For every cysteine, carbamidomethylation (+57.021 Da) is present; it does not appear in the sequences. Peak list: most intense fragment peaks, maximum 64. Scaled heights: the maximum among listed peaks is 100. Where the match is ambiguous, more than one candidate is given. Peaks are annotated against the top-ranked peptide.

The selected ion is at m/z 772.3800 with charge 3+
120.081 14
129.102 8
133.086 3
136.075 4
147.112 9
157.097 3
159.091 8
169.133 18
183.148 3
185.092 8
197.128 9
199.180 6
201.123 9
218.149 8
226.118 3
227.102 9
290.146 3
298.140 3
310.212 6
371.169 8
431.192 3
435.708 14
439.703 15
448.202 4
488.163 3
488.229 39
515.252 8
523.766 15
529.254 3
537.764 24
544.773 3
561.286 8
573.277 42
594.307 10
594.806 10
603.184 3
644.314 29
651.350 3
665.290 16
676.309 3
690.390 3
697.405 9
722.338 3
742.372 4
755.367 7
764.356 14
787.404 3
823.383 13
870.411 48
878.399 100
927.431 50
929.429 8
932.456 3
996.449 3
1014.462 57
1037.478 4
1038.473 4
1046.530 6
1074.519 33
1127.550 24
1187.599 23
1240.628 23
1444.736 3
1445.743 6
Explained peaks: 136.075 (imm Y), 159.091 (imm W), 169.133 (int PV-CO), 197.128 (int PV), 201.123 (int LS), 227.102 (int PE), 290.146 (y2), 298.140 (int PEA), 310.212 (int PVL), 431.192 (b7-NH3²⁺), 435.708 (y7²⁺), 439.703 (b7²⁺), 488.229 (b8²⁺), 529.254 (b9-NH3²⁺), 537.764 (b9²⁺), 573.277 (y4), 594.307 (b10²⁺), 594.806 (b10²⁺ M+1), 644.314 (y5), 665.290 (b5), 764.356 (b6), 870.411 (y7), 878.399 (b7), 927.431 (y8), 996.449 (y9-H2O), 1014.462 (y9), 1046.530 (a9), 1074.519 (b9), 1127.550 (y10), 1187.599 (b10), 1240.628 (y11), 1444.736 (b13), 1445.743 (b13 M+1)
Putative peptide: TRYEDVNPVLLSGPEAPWRD selected as M+1
Confidence in the match: 0.90
Mods: none | Calculated mass: 2313.1390 Da | Share of listed intensity explained: 78% | Bonds covered: 12 of 19 | Protein: Multiple inositol polyphosphate phosphatase 1 (MINPP1, Q9UNW1) | Observed mass: 2314.118 Da (M+1 peak)

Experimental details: Species sampled: Homo sapiens. How were the ions fragmented? By HCD.